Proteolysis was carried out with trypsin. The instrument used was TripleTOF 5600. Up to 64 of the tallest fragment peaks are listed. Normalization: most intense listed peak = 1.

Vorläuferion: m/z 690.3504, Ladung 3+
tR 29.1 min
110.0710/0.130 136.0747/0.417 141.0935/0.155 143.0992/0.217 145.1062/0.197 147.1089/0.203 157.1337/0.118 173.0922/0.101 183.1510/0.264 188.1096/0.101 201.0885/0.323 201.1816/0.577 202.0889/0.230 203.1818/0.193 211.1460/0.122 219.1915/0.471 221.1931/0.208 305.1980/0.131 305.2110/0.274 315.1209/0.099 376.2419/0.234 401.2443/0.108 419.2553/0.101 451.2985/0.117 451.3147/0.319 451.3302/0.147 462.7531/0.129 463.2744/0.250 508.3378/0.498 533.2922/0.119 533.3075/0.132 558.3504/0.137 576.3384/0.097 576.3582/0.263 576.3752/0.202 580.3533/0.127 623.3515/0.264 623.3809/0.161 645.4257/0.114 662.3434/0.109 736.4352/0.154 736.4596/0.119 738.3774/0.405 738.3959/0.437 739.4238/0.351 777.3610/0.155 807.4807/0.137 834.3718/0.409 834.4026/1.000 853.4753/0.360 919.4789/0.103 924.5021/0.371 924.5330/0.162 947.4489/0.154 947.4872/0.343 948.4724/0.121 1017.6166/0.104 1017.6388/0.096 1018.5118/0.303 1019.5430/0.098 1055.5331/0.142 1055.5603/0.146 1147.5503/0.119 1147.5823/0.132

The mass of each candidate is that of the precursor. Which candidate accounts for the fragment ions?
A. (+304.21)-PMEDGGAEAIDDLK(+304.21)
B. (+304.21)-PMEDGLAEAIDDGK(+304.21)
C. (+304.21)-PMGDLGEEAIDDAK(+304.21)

B, that is, (+304.21)-PMEDGLAEAIDDGK(+304.21).

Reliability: firm, 99%
Ions assigned: 305.2110 is whole tag, 451.3147 is y1+, 508.3378 is y2+, 533.3075 is b2+, 662.3434 is b3+, 738.3959 is y4+, 777.3610 is b4+, 834.4026 is b5+, 919.4789 is a6+, 947.4872 is b6+, 1018.5118 is b7+, 1147.5503 is b8+